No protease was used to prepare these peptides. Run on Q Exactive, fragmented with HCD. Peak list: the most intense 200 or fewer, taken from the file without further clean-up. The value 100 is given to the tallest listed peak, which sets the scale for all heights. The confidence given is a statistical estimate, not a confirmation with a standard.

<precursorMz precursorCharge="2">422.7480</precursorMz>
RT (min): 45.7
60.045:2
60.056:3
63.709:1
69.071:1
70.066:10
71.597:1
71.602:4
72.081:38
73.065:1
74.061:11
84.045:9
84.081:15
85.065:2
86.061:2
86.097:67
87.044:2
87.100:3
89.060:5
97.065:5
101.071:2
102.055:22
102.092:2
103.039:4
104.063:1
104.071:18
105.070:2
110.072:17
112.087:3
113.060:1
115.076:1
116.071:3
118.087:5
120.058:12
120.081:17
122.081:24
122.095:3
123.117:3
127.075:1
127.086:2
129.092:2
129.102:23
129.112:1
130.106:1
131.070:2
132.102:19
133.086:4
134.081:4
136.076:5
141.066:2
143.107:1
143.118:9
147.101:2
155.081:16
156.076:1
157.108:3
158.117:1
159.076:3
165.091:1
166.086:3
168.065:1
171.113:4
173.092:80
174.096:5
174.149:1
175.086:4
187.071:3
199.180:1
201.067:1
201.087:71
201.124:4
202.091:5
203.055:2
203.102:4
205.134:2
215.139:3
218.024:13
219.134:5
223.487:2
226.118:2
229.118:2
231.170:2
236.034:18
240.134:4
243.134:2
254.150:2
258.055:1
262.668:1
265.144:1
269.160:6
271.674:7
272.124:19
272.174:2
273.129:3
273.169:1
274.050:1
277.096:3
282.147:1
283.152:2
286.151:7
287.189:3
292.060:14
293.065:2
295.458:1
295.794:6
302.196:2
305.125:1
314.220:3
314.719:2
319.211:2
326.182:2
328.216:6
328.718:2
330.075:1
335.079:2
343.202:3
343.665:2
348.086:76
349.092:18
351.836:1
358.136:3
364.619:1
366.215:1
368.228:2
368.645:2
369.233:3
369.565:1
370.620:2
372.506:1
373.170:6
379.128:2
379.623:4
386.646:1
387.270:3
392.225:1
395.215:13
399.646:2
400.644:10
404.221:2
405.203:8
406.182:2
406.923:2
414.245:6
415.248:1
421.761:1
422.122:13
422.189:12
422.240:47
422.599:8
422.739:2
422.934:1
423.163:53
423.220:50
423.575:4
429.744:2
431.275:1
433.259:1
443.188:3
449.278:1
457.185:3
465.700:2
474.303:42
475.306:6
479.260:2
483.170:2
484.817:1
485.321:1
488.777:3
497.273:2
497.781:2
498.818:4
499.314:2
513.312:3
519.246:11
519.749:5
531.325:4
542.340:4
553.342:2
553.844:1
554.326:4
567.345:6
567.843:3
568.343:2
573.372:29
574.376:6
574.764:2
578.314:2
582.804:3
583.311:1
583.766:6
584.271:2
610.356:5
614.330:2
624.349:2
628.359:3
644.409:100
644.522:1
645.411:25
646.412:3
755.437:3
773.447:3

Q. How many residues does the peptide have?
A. Number of residues: 8.

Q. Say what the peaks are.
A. y1 at 132.102, y2 at 231.170, y3 at 387.270, y4 at 474.303, y5 at 573.372, y5 2+ at 287.189, y6 at 644.409, y7 at 773.447, b2 at 201.087, b3 at 272.124, b6 at 614.330, y7-H2O at 755.437, a2 at 173.092, internal AV-CO at 143.118, internal AV at 171.113, internal AVSR at 414.245, imm(S) at 60.045, imm(V) at 72.081, imm(E-H2O) at 84.045, imm(L/I) at 86.097, imm(E) at 102.055, imm(R-NH3) at 112.087, imm(R) at 129.112, imm(L/I) 13C at 87.100, a2 13C at 174.096, b2 13C at 202.091, b3 13C at 273.129, internal AVSR 13C at 415.248, y4 13C at 475.306, y5 13C at 574.376, y6 13C at 645.411, y6 13C2 at 646.412

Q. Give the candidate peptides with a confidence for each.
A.
#1 AEAVSRVL (confident)

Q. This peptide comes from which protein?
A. Copper transport protein ATOX1 (ATOX1, O00244), residues 16 to 23.

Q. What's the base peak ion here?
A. The signal at m/z 644.409 corresponds to y6, namely the last 6 residues (AVSRVL), charge 1+.